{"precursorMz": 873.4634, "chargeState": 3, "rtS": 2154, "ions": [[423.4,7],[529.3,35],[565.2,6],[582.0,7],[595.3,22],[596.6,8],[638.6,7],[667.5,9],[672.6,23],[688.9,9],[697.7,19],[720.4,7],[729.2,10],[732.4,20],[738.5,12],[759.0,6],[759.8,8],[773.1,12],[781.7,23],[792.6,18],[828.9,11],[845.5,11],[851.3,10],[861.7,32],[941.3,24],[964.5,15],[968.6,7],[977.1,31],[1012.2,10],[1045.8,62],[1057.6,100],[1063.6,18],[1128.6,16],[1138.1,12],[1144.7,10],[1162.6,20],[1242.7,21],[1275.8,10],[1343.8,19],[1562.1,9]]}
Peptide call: EDVWHALIVVITNAPDLHGYTVR
Estimated probability: 0.99
Error: +1.2 ppm
Intensity explained: 66%
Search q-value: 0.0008
Identified fragments: 595.3: y5 | 732.4: y6 | 845.5: y7 | 423.4: y7++ | 1057.6: y9 | 529.3: y9++ | 1128.6: y10 | 565.2: y10++ | 1242.7: y11 | 1343.8: y12 | 672.6: y12++ | 729.2: y13++ | 941.3: y17++ | 1138.1: y20++ | 759.0: y20+++ | 667.5: b5 | 738.5: b6 | 964.5: b8 | 1063.6: b9 | 1162.6: b10 | 582.0: b10++ | 1275.8: b11 | 638.6: b11++ | 688.9: b12++ | 781.7: b14++ | 1144.7: b10-H2O

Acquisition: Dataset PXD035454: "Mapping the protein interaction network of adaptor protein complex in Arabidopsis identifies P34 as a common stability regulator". Source organism: Arabidopsis thaliana. Recorded for this sample: material: cell suspension culture. The digesting enzyme was trypsin. Expect fragment mass errors of up to 0.5 m/z.